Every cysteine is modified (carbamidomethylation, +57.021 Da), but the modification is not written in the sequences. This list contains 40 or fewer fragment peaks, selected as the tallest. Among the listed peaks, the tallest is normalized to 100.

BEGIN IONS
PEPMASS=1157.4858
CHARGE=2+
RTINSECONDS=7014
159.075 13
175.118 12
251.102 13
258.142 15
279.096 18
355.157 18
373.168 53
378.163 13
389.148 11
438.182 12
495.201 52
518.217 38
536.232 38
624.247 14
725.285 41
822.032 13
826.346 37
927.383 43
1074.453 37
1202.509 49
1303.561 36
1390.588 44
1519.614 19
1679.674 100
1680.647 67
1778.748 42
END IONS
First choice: TGVDYVCESTGAFTTTEGCMK (0.99)
Mods: only the fixed ones
Calculated monoisotopic mass: 2312.9599 Da
Measured neutral mass: 2312.957 Da
Order not fixed by the main ion series: T1-G2, G11-A12, C19-K21
Peak annotations:
| m/z | ion |
|---|---|
| 438.182 | y3 |
| 495.201 | y4 |
| 624.247 | y5 |
| 725.285 | y6 |
| 826.346 | y7 |
| 927.383 | y8 |
| 1074.453 | y9 |
| 1202.509 | y11 |
| 1303.561 | y12 |
| 1390.588 | y13 |
| 1519.614 | y14 |
| 1679.674 | y15 |
| 1778.748 | y16 |
| 159.075 | b2 |
| 258.142 | b3 |
| 373.168 | b4 |
| 536.232 | b5 |
| 355.157 | b4-H2O |
| 518.217 | b5-H2O |
| 251.102 | int DY-CO |
| 279.096 | int DY |
| 378.163 | int VDY |
| 389.148 | int VCE |

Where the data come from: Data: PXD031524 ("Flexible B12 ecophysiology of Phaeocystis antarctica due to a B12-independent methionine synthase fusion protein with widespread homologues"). The sample under study is from Phaeocystis antarctica. Tryptic digests of culture proteins; trap and C18 reverse-phase nano-LC (140 min gradient) on a Q Exactive Orbitrap, data-dependent top-10 MS2, label-free. Digestion enzyme: trypsin. Acquisition was done on Q Exactive.